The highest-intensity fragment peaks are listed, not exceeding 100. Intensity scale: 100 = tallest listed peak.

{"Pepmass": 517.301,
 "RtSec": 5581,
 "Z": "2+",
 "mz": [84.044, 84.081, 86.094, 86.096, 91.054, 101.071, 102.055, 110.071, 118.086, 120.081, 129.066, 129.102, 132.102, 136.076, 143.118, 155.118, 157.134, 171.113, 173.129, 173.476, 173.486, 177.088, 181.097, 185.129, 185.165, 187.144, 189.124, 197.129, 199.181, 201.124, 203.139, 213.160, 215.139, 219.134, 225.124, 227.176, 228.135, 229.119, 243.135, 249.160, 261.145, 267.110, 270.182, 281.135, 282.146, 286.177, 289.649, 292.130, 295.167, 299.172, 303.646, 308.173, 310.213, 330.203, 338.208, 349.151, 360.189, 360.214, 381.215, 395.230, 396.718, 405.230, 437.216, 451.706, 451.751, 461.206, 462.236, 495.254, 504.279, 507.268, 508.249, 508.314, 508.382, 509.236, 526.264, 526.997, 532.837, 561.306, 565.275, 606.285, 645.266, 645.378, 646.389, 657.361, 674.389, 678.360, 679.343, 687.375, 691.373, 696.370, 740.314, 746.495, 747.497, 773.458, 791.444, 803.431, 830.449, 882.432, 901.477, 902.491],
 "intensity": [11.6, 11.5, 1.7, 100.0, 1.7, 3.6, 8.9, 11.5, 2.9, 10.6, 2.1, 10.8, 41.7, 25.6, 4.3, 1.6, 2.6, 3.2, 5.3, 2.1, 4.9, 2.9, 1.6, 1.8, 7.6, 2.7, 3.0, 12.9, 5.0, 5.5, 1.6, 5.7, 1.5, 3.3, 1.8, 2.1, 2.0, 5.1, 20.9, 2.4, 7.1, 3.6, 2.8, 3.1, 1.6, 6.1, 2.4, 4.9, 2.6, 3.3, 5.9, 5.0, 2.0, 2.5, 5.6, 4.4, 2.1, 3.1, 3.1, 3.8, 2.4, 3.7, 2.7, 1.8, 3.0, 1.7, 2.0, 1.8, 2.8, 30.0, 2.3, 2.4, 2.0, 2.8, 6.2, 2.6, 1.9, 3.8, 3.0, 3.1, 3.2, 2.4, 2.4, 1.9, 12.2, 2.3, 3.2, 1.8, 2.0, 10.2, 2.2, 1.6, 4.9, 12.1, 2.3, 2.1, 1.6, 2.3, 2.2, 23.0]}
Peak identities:
132.102,y1
261.145,y2
360.214,y3
213.160,b2
504.279,b4
561.306,b5
674.389,b6
773.458,b7
243.135,y2-18
803.431,y7-18
657.361,b6-17
185.165,a2
646.389,a6
143.118,GL-28 internal
171.113,GL internal
201.124,VE-28 internal
229.119,VE internal
270.182,GLV internal
292.130,YQ internal
299.172,QGL internal
349.151,YQG internal
462.236,LYQG internal
84.044,immonium E-18
86.096,immonium L/I
101.071,immonium Q
102.055,immonium E
136.076,immonium Y
Hits:
1. VLYQGLVEI, probability 99%
Molecular formula: C49H80N10O14; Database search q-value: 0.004; Taxon: Homo sapiens; Measured neutral mass: 1032.587 Da; Order not shown by the fragments: V1-L2, Y3-Q4

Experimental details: The sample derives from Homo sapiens. Sample details: run type: fraction series; strain: SK-N-MC expressing HLA-A*02:01; material: cells; health: Ewing sarcoma; treatment: interferon gamma; dose: 100 IU/mL; time: 24 h; extract: HLA class I peptides (bb7.2 immunoprecipitation); fraction: 8. Measurement was carried out with no protease digestion. The mass spectrometer used was Orbitrap Fusion, with HCD as the fragmentation method.